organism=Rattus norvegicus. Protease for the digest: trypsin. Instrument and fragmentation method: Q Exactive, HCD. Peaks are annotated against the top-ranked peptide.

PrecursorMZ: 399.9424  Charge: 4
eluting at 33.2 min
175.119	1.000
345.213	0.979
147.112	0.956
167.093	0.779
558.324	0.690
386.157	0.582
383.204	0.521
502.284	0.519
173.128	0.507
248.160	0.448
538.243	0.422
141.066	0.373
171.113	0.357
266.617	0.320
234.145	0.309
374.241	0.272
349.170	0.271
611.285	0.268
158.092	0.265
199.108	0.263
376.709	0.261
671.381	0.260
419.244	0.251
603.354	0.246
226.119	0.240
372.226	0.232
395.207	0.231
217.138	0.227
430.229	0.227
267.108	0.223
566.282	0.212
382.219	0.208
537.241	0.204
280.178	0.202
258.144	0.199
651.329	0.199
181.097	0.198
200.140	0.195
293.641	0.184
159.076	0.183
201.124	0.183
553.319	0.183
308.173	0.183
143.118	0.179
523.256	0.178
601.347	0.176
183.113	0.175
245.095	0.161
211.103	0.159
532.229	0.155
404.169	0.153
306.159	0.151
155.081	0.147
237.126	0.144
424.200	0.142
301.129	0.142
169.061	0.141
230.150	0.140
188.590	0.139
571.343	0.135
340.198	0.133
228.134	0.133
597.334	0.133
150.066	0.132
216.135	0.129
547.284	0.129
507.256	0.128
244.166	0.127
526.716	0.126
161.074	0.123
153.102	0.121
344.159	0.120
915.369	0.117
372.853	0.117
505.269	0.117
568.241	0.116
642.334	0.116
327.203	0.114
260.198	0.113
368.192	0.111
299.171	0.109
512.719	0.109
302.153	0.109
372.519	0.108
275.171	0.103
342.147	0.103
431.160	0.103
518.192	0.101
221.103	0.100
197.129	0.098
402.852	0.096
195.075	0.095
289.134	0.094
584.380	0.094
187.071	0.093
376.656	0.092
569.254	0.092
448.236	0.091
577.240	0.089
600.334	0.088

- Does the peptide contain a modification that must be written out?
  Yes. Present: oxidation on M2.

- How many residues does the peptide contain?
  The peptide is 14 residues long.

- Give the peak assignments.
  [(147.112, "y1 +K"), (248.160, "y2 +T"), (345.213, "y3 +P"), (228.134, "y6^3 +HTV"), (245.095, "b2 +PM(+15.99)"), (431.160, "b4 +AD"), (518.192, "b5 +S"), (376.656, "b7^2 +PH"), (915.369, "b8 +Y"), (526.716, "b9^2 +H"), (577.240, "b10^2 +T"), (230.150, "y2-H2O"), (327.203, "y3-H2O"), (181.097, "b2-CH4SO")]

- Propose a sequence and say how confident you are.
  - PM(+15.99)ADSPHYHTVPTK (90%)
- P(+15.99)MADSPHYHTVPTK (10%)

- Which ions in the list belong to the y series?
  y1, y2, y3 and y6.

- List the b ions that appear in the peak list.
  b2, b4, b5, b7, b8, b9 and b10.